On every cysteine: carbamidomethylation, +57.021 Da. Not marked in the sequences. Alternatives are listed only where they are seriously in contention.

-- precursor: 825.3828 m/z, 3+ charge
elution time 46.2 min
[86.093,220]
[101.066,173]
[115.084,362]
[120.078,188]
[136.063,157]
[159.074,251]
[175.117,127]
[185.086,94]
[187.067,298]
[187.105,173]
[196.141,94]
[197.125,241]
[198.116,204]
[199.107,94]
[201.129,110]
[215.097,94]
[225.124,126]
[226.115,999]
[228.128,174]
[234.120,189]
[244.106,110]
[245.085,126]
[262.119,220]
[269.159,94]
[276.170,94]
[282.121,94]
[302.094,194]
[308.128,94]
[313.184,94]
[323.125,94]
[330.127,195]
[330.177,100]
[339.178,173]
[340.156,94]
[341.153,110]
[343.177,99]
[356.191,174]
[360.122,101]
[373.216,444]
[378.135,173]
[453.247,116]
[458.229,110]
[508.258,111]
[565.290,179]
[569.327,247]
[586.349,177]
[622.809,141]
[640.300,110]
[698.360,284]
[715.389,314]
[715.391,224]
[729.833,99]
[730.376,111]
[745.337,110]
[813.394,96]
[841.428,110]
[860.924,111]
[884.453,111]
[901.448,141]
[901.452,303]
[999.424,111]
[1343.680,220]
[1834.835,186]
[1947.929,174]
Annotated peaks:
175.117 y1
276.170 y2
373.216 y3
586.349 y5
715.389 y6
901.448 y8
565.290 y10^2
622.809 y11^2
1343.680 y12
729.833 y13^2
860.924 y15^2
1834.835 y16
1947.929 y17
187.067 b2
302.094 b3
640.300 b6
356.191 y3-NH3
569.327 y5-NH3
698.360 y6-NH3
813.394 y7-NH3
884.453 y8-NH3
999.424 b9-NH3
159.074 a2
330.127 int(DDV)
341.153 int(DPQ)
343.177 int(EGR)
378.135 int(FDD)
453.247 int(PQIN)
Matches: {"DADPQINFDDVDLDADEGRPTR": "99%"}
Modified residues: none | Elemental formula: C102H156N30O42 | Monoisotopic mass: 2473.0993 Da | Precursor error: +11.0 ppm | Matched intensity: 45% | Bond coverage: 15 of 21 | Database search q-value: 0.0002 | Order taken from the database: D1-A2, P4-Q5, F8-D9, L13-D14, A15-D16, G18-R19

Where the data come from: The sample was digested using trypsin.